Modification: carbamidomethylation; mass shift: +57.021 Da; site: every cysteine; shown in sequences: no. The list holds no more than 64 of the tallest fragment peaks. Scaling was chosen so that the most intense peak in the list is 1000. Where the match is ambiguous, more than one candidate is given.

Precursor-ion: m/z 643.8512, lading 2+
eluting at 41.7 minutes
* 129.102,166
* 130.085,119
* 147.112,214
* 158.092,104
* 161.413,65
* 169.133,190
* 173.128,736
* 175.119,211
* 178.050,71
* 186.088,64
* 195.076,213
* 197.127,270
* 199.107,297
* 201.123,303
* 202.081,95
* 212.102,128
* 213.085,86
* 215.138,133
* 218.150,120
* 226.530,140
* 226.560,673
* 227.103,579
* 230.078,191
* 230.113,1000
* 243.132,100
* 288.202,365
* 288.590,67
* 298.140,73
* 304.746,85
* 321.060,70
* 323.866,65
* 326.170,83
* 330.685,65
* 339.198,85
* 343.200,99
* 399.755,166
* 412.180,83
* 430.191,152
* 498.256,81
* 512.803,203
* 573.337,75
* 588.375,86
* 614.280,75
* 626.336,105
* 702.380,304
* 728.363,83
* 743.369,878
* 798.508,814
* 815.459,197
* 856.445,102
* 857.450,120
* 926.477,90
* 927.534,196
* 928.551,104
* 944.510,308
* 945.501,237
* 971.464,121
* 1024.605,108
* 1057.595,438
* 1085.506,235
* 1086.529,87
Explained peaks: y1 +K 147.112 | y2 +A 218.150 | y5 +NQI 573.337 | y6 +E 702.380 | y7 +L 815.459 | y8 +E 944.510 | y9 +I 1057.595 | b2 +TQ 230.113 | b3 +I 343.200 | y1-H2O 129.102 | y1-NH3 130.085 | y2-NH3 201.123 | y8-H2O 926.477 | b2-H2O 212.102 | b2-NH3 213.085 | b3-NH3 326.170
Suggested sequence: TQIELENQIAK - almost certain
Modified residues: none
Calculated mass: 1285.6878 Da
Bonds covered: 7 of 10
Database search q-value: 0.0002
Observed mass: 1285.688 Da
Order not shown by the fragments: T1-Q2, N7-I9

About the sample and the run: Source species: Fomitopsis pinicola. Shotgun proteomics compared the brown-rot fungus Fomitopsis pinicola grown in solid-state culture on pine wood under normoxia (air) and anoxia (nitrogen). The aim was to characterise the molecular changes, including wood-degrading enzymes, induced by each atmosphere. Peptides were produced with trypsin as the protease. Tandem mass spectra were obtained on Orbitrap Exploris 480.